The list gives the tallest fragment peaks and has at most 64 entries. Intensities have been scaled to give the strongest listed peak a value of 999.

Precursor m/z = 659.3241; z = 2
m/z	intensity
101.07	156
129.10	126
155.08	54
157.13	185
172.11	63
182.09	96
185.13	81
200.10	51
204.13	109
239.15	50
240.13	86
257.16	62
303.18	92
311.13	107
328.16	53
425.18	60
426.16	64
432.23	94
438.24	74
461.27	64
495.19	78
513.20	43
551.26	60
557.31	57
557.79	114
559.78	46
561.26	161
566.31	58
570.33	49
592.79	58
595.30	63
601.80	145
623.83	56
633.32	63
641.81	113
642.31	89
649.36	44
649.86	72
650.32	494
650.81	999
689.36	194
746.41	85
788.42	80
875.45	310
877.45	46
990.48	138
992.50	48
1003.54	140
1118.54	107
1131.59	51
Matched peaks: y3 +AGR = 303.18 | y4 +E = 432.23 | y5 +E = 561.26 | y6 +K = 689.36 | y7 +V = 788.42 | y8 +S = 875.45 | y8^2 = 438.24 | y9 +D = 990.48 | y10 +Q = 1118.54 | y10^2 = 559.78 | y11^2 +A = 595.30 | b2 +QA = 200.10 | b3 +Q = 328.16 | y10-NH3^2 = 551.26 | b2-H2O = 182.09 | b3-NH3 = 311.13 | b4-H2O = 425.18 | b4-NH3 = 426.16 | b5-NH3 = 513.20 | a1 = 101.07 | a2 = 172.11 | precursor-H2O^2 = 650.32 | precursor-NH3^2 = 650.81
Assignment: QAQDSVKEEAGR (confident)
PTMs: none; Calculated mass: 1316.6321 Da; Precursor error: +1.2 ppm; Bond coverage: 9 of 11; Neutral mass: 1316.634 Da
Likely interfering peptide: AIQKELGDKEGK, charge 2, m/z 658.37; its peaks: b2 = 185.13 | y2 = 204.13 | y4 = 461.27 | b5 = 570.33 | y6 = 633.32 | y7 = 746.41 | y9 = 1003.54 | y10 = 1131.59

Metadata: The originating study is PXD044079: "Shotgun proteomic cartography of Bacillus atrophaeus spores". The specimen is from Bacillus atrophaeus ATCC 9372. Sample conditions: strain: ATCC 9372; material: spores; extract: SDS-PAGE single band, trypsin digest. For digestion, trypsin was used. Spectrometer: Q Exactive HF.